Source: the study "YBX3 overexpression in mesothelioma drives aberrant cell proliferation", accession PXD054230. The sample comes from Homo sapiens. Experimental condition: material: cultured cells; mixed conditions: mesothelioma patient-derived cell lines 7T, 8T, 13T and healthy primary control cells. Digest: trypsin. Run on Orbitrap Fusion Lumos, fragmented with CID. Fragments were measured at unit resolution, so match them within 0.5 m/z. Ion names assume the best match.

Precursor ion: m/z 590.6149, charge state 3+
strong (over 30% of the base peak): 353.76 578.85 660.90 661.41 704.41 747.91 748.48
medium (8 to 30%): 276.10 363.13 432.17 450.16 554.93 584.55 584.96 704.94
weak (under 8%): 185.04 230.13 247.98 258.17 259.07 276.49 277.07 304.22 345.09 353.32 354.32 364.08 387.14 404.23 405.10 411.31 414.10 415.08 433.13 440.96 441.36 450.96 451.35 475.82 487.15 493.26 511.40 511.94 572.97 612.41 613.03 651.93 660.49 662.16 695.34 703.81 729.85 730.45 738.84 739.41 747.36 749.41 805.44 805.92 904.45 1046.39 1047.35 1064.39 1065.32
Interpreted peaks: 353.76 y3²⁺ | 511.40 y6²⁺ | 554.93 y7²⁺ | 612.41 y8²⁺ | 660.90 y9²⁺ | 704.41 y10²⁺ | 747.91 y11²⁺ | 805.44 y12²⁺ | 276.10 b2 | 363.13 b3 | 450.16 b4 | 1064.39 b10 | 660.49 b12²⁺ | 345.09 b3-H2O | 432.17 b4-H2O | 1046.39 b10-H2O | 584.55 prec-H2O³⁺ | 364.08 b3 M+1 | 433.13 b4-H2O M+1 | 1047.35 b10-H2O M+1 | 1065.32 b10 M+1
Putative peptide: C[Carbamidomethyl]DSSPDSAEDVRK[TMTpro], 99%
PTMs: carbamidomethylation on C1 and a TMTpro tag on K13; Theoretical neutral mass: 1768.8222 Da; Mass error: +0.4 ppm; Observed mass: 1768.823 Da; Order taken from the database: A8-D10, V11-R12